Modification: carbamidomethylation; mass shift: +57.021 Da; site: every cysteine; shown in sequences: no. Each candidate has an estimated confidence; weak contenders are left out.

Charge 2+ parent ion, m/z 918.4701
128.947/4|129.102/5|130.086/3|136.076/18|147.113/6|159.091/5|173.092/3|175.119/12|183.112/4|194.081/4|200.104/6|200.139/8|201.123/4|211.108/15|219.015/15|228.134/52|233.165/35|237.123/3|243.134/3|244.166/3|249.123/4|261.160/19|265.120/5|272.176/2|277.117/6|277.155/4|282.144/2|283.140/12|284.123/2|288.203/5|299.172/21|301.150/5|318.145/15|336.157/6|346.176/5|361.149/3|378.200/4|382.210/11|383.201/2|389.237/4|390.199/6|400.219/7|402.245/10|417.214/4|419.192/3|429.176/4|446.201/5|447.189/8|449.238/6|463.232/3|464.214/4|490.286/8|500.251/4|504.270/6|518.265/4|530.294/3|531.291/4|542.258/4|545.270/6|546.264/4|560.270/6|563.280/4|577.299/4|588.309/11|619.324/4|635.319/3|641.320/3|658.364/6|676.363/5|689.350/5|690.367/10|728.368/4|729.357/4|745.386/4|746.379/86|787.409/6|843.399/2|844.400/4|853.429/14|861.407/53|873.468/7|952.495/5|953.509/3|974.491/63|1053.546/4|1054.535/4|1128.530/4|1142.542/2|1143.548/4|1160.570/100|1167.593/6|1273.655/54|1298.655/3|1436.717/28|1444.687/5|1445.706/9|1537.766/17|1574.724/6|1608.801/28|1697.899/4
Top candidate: VQATYLWIDGTGENIR
Reliability: confident, 99%
Modified residues: none
Chemical formula: C82H126N22O26
Theoretical neutral mass: 1834.9214 Da
Cleavages seen: 13 of 15
From protein: Glutamine synthetase 1, mitochondrial (Gs1, P20477)
Residues: 62-77
Precursor neutral mass: 1834.926 Da
Peak labels: 1160.570 (y10), 746.379 (y7), 974.491 (y9), 1273.655 (y11), 861.407 (y8), 228.134 (b2), 1608.801 (y14), 1436.717 (y12), 299.172 (b3), 136.076 (immonium Y), 1537.766 (y13), 318.145 (internal-ATY-18), 211.108 (b2-17), 175.119 (y1), 283.140 (internal-QAT-18), 382.210 (b4-18), 588.309 (y5), 402.245 (y3), 200.139 (a2), 400.219 (b4), 200.104 (internal-QA), 545.270 (b5-18), 449.238 (internal-ATYL), 336.157 (internal-ATY), 288.203 (y2), 301.150 (internal-QAT), 676.363 (b6), 159.091 (immonium W), 265.120 (internal-TY), 378.200 (internal-TYL), 729.357 (y7-17), 531.291 (y4), 1143.548 (y10-17), 728.368 (y7-18), 464.214 (internal-QATY), 277.155 (internal-YL), 563.280 (b5), 237.123 (internal-TY-28), 463.232 (internal-YLW), 173.092 (internal-AT), 843.399 (y8-18), 282.144 (b3-17)
Probable second peptide in the scan: LFEGGYNTVYAETLEK/2 at m/z 917.46, with 147.113 (y1), 261.160 (b2), 389.237 (y3), 390.199 (b3), 490.286 (y4), 690.367 (y6), 853.429 (y7), 952.495 (y8), 1053.546 (y9), 1167.593 (y10), 1444.687 (y13)

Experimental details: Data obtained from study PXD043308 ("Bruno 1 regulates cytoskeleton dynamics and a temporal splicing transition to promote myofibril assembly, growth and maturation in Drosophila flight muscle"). Sample species: Drosophila melanogaster. Protease: trypsin. Acquired on Q Exactive HF with HCD.